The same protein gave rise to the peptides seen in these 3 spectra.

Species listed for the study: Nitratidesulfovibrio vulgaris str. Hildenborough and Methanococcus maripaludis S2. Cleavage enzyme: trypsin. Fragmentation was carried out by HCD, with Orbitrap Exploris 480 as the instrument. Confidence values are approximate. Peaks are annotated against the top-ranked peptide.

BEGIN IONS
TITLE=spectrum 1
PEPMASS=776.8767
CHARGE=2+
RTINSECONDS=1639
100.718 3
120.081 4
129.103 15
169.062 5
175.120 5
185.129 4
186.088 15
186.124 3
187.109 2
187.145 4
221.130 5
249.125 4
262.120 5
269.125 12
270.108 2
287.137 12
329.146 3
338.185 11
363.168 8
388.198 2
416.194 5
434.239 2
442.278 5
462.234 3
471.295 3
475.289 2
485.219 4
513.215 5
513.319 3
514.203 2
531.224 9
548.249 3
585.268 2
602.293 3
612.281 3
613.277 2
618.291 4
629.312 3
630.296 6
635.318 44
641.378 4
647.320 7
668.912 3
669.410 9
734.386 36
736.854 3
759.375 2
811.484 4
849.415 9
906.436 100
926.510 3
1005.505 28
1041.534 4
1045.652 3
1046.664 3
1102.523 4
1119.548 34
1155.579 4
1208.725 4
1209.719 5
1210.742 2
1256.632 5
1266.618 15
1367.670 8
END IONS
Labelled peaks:
- 175.12: y1 +R
- 338.19: y2 +Y
- 635.32: y5 +PAE
- 734.39: y6 +V
- 849.42: y7 +D
- 906.44: y8 +G
- 1005.51: y9 +V
- 1119.55: y10 +N
- 1266.62: y11 +F
- 1367.67: y12 +T
- 186.09: b2 +GQ
- 287.14: b3 +T
- 548.25: b5 +FN
- 647.32: b6 +V
- 618.29: y5-17
- 1102.52: y10-17
- 169.06: b2-17
- 269.13: b3-18
- 270.11: b3-17
- 416.19: b4-18
- 531.22: b5-17
- 629.31: b6-18
- 630.30: b6-17
- 221.13: int(TF-28)
- 249.13: int(TF)
- 262.12: int(FN)
- 363.17: int(TFN)
- 462.23: int(TFNV)
- 120.08: Imm-F
Call: GQTFNVGDVPAEYR (prob. 0.99)
Probable second peptide in the scan: IALTNDDGIQAPGLR, 2+, precursor 777.43. Ions: b2 185.13, y4 442.28, y5 513.32, y6 641.38, y8 811.48, y9 926.51, b10 1041.53, y11 1155.58, y12 1256.63

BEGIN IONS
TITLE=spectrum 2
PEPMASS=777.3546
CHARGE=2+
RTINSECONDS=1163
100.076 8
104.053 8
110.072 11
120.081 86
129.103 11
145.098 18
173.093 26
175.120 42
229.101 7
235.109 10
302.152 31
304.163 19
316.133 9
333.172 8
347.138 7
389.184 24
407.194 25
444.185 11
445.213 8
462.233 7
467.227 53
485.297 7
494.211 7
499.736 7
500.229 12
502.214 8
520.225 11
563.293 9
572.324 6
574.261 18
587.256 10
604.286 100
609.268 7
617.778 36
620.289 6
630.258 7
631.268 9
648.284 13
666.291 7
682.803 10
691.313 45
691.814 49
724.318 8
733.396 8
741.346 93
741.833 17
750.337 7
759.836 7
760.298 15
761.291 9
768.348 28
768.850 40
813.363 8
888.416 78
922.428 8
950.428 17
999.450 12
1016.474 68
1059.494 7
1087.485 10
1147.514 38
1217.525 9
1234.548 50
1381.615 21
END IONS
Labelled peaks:
- 175.12: y1 +R
- 304.16: y2 +E
- 467.23: y3 +Y
- 604.29: y4 +H
- 741.35: y5 +H
- 888.42: y6 +F
- 1016.47: y7 +Q
- 1147.51: y8 +M
- 574.26: y8^2+
- 1234.55: y9 +S
- 617.78: y9^2+
- 1381.62: y10 +F
- 691.31: y10^2+
- 741.83: y11^2+ +T
- 173.09: b2 +AT
- 407.19: b4 +FS
- 666.29: b6 +MQ
- 813.36: b7 +F
- 950.43: b8 +H
- 1087.49: b9 +H
- 587.26: y4-17
- 724.32: y5-17
- 999.45: y7-17
- 499.74: y7-18^2+
- 500.23: y7-17^2+
- 1217.53: y9-17
- 609.27: y9-17^2+
- 682.80: y10-17^2+
- 302.15: b3-18
- 389.18: b4-18
- 520.23: b5-18
- 648.28: b6-18
- 145.10: a2
- 922.43: a8
- 1059.49: a9
- 768.35: precursor-18^2+
- 235.11: int(FS)
- 347.14: int(SMQ)
- 494.21: int(FSMQ)
- 104.05: Imm-M
- 110.07: Imm-H
- 120.08: Imm-F
- 691.81: y10^2+ 13C
- 768.85: precursor-18^2+ 13C
Call: ATFSMQFHHYER (prob. 0.99)

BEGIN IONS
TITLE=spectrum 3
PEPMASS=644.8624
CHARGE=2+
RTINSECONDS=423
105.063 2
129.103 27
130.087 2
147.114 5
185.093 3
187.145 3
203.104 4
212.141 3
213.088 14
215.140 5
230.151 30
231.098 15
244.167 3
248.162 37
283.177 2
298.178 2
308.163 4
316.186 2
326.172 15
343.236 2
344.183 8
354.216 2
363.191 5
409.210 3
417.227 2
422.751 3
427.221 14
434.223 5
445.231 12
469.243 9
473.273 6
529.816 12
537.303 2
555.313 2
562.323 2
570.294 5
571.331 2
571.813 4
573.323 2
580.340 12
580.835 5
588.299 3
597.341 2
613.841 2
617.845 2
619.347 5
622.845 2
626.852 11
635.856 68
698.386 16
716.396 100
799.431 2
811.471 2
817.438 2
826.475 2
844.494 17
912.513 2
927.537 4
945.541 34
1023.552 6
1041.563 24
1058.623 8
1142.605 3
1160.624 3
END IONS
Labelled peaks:
- 147.11: y1 +K
- 248.16: y2 +T
- 363.19: y3 +D
- 434.22: y4 +A
- 562.32: y5 +K
- 619.35: y6 +G
- 716.40: y7 +P
- 844.49: y8 +K
- 422.75: y8^2+
- 945.54: y9 +T
- 473.27: y9^2+
- 1058.62: y10 +I
- 529.82: y10^2+
- 580.34: y11^2+ +T
- 231.10: b2 +ET
- 344.18: b3 +I
- 445.23: b4 +T
- 573.32: b5 +K
- 1041.56: b10
- 1142.61: b11 +T
- 571.81: b11^2+
- 129.10: y1-18
- 130.09: y1-17
- 230.15: y2-18
- 698.39: y7-18
- 826.48: y8-18
- 927.54: y9-18
- 571.33: y11-18^2+
- 213.09: b2-18
- 326.17: b3-18
- 427.22: b4-18
- 555.31: b5-18
- 1023.55: b10-18
- 203.10: a2
- 316.19: a3
- 635.86: precursor-18^2+
- 187.15: int(TI-28)
- 215.14: int(TI)
- 283.18: int(KPG)
- 343.24: int(ITK)
- 354.22: int(PGKA)
- 469.24: int(PGKAD)
- 570.29: int(PGKADT)
Call: ETITKPGKADTK (prob. 0.99)

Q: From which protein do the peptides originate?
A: Elongation factor G (fusA, Q72CI3, Nitratidesulfovibrio vulgaris).

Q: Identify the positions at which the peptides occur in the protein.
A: GQTFNVGDVPAEYR (192-205), ETITKPGKADTK (485-496), ATFSMQFHHYER (666-677).

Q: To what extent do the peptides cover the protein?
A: That is 38 of 691 residues, so 5%.